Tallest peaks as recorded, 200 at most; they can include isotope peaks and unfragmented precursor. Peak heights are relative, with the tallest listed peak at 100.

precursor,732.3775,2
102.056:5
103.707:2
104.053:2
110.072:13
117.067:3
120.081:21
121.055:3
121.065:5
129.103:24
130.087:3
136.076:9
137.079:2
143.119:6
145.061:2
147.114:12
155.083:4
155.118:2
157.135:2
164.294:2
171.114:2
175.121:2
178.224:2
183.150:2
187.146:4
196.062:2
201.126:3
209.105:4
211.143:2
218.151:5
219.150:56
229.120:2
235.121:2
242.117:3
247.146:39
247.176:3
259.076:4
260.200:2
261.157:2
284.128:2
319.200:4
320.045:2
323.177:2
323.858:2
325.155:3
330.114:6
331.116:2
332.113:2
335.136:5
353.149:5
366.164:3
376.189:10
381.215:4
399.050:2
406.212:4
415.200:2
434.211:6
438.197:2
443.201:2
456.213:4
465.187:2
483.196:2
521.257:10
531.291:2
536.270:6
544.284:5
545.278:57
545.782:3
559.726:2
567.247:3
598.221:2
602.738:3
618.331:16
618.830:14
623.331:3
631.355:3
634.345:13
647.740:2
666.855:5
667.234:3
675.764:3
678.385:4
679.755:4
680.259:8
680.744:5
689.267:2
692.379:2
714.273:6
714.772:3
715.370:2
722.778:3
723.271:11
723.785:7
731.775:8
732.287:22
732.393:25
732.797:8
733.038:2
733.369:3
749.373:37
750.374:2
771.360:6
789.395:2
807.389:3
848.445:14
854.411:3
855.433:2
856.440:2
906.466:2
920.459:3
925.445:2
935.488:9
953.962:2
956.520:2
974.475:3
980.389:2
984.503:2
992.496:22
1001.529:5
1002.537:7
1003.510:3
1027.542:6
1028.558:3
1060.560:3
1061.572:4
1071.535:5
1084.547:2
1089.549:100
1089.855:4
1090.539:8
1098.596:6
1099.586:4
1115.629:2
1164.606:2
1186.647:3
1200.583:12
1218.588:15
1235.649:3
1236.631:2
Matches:
1. MPHAAVEAIYYAK - 90%
Molecular formula: C68H102N16O18S
Monoisotopic mass: 1462.7279 Da
Precursor error: +8.6 ppm
Bonds covered: 10 of 12
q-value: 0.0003
Order taken from the database: V6-A8
Ion assignments:
imm E 102.056
imm M 104.053
imm H 110.072
y(1)-18 129.103
y(1)-17 130.087
imm Y 136.076
imm Y iso1 137.079
y(1) 147.114
y(2)-17 201.126
y(2) 218.151
b(3) 366.164
y(3) 381.215
y(4) 544.284
y(11)^2+ 618.331
y(11)^2+ iso1 618.830
y(12)^2+ 666.855
b(8) 807.389
b(9) 920.459
y(8) 956.520
y(9) 1027.542
y(10) 1098.596
y(11) 1235.649

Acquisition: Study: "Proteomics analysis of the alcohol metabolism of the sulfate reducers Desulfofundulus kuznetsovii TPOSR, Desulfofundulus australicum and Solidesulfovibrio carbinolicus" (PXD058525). Conditions of this sample: material: cells; genotype: wild type; treatment: electron donor: methanol; dose: 20 mM; medium: sulfate basal medium with cobalt and vitamin B12; time: mid-exponential phase. Proteins were proteolysed with trypsin. Instrument and fragmentation method: Orbitrap Exploris 480, HCD.